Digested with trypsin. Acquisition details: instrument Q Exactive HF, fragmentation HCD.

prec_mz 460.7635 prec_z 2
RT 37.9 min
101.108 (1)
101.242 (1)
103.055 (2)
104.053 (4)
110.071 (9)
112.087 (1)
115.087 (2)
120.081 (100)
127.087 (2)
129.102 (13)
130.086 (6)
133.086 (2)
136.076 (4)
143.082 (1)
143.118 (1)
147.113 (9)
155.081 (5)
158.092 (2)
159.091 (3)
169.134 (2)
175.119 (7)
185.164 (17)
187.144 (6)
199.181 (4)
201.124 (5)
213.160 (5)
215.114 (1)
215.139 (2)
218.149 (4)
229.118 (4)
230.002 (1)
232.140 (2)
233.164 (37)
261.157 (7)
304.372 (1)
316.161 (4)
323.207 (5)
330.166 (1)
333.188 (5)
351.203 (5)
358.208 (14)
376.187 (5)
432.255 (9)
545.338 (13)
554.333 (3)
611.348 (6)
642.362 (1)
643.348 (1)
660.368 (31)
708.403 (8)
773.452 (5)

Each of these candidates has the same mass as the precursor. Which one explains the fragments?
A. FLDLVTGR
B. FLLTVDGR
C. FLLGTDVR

Answer: A
The b and y ion matches total 9 for A, 5 for B and 4 for C.

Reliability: 99%
Annotation: 112.087 = imm R-NH3, 120.081 = imm F, 158.092 = y1-NH3, 175.119 = y1, 185.164 = internal LV-CO, 201.124 = internal VT, 213.160 = internal LV, 215.114 = y2-NH3, 229.118 = internal LD, 232.140 = y2, 233.164 = a2, 261.157 = b2, 316.161 = y3-NH3, 333.188 = y3, 376.187 = b3, 432.255 = y4, 545.338 = y5, 642.362 = y6-H2O, 643.348 = y6-NH3, 660.368 = y6, 773.452 = y7